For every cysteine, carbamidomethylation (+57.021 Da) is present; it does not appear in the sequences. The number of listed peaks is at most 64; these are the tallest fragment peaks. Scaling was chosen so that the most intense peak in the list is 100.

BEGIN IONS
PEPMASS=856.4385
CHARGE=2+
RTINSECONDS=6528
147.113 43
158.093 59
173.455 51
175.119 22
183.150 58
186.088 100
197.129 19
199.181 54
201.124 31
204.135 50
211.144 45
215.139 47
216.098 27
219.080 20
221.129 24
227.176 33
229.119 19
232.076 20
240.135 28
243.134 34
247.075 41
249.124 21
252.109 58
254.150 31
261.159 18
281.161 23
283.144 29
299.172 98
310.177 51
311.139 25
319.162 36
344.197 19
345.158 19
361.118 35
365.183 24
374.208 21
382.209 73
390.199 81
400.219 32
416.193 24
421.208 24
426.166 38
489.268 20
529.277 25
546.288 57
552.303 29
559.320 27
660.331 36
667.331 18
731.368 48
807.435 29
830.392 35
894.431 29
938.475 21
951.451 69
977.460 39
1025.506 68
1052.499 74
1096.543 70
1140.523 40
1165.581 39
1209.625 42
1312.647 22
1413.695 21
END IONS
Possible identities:
- NALTFLTGYANGVADGK (secure)
PTMs: none
Elemental formula: C76H118N20O25
Calculated mass: 1710.8577 Da
Backbone bonds with an ion: 15 of 16
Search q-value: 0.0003
Protein's organism: Fusobacterium nucleatum
Residues the ladder does not order: N1-A2
Annotation:
y1	147.113
y2	204.135
y3	319.162
y4	390.199
y5	489.268
y6	546.288
y7	660.331
y8	731.368
y9	894.431
y10	951.451
y11	1052.499
y12	1165.581
y13	1312.647
y14	1413.695
b2	186.088
b3	299.172
b4	400.219
b3-H2O	281.161
b4-H2O	382.209
b5-H2O	529.277
a2	158.093
int(LT-H2O)	197.129
int(LT)	215.139
int(TF-CO)	221.129
int(TF)	249.124
int(FL)	261.159

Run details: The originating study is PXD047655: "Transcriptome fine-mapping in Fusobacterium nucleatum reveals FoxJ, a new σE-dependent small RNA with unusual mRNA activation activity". The specimen is from Fusobacterium nucleatum subsp. nucleatum ATCC 23726. The sample: strain: ATCC 23726; material: cells; genome: NZ_CP028109.1. Enzymatic digestion was performed using trypsin. Which instrument and fragmentation? Orbitrap Fusion and HCD.